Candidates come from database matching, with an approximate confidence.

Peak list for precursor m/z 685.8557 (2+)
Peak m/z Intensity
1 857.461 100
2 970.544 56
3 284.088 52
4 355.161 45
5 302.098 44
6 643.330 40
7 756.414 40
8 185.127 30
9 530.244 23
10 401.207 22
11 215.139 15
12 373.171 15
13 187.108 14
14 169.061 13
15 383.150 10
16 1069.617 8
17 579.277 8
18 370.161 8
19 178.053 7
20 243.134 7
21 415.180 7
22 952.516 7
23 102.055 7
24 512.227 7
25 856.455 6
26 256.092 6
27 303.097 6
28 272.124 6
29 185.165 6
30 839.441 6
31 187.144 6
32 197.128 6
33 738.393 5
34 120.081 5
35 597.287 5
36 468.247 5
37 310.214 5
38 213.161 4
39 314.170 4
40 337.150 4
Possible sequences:
  EGDVLTLLESER[Label:13C(6)15N(4)] [confident]
Mods: a heavy SILAC label on R12 | Monoisotopic mass: 1369.6964 Da | Precursor error: +0.3 ppm | Intensity explained: 70% | Bond coverage: 8 of 11 | Protein: Small ribosomal subunit protein eS28 (RPS28, P62857) | Protein positions: 52-63 | Protein's organism: Homo sapiens
Labelled peaks: y7 857.461; y8 970.544; b3-H2O 284.088; b3 302.098; y5 643.330; y6 756.414; y1 185.127; y4 530.244; int LT 215.139; b2-H2O 169.061; y9 1069.617; int LE 243.134; a1 102.055; int GDV 272.124; int VL-CO 185.165; int LT-CO 187.144; int LT-H2O 197.128; b6-H2O 597.287; int VL 213.161; y2 314.170

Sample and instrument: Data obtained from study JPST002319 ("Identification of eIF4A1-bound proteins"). Sample source (organism): Homo sapiens. Conditions of this sample: strain: HEK293; material: cells; extract: streptavidin pulldown; silac mix: light naive cells vs heavy SBP-tagged eIF4A1-expressing cells. Protease: trypsin. The measurements were made on Q Exactive.